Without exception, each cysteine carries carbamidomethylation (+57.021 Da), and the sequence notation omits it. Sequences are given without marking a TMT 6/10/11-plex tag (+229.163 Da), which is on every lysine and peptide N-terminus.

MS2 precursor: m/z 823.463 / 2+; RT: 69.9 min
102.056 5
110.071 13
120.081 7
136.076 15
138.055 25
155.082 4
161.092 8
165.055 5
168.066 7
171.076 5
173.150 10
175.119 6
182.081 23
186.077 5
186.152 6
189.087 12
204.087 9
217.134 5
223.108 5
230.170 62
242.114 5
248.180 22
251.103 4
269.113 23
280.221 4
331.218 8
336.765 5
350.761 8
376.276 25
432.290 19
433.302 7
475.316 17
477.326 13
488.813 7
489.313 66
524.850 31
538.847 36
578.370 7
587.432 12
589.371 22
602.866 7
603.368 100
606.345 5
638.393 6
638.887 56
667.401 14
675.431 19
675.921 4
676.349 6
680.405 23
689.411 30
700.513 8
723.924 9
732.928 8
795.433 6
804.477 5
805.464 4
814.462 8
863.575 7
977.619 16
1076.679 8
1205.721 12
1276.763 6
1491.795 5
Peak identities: 603.368 b6 2+ | 230.170 whole tag | 638.887 b7 2+ | 538.847 b5 2+ | 689.411 b8 2+ | 269.113 y2 | 182.081 y1 | 680.405 b8-H2O 2+ | 977.619 b4 | 136.076 Imm-Y | 1205.721 b6 | 587.432 b1 | 189.087 internal TS | 723.924 b9-H2O 2+ | 732.928 b9 2+ | 161.092 internal TS-CO | 700.513 b2 | 1076.679 b5 | 814.462 precursor-H2O 2+ | 863.575 b3 | 1276.763 b7 | 102.056 Imm-E | 171.076 internal TS-H2O | 251.103 y2-H2O
Likeliest peptide: KLYNVEATSY, 0.99
Modified residues: only the fixed ones
Calculated mass: 1644.9129 Da
Matched intensity: 52%
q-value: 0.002
Order taken from the database: none

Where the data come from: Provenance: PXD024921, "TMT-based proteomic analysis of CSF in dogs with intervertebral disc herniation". The sample under study is from Canis lupus familiaris. Recorded for this sample: material: cerebrospinal fluid; multiplexed groups: intervertebral disc herniation and healthy control, with pooled internal standard. Digest: trypsin. Spectrometer: Q Exactive Plus.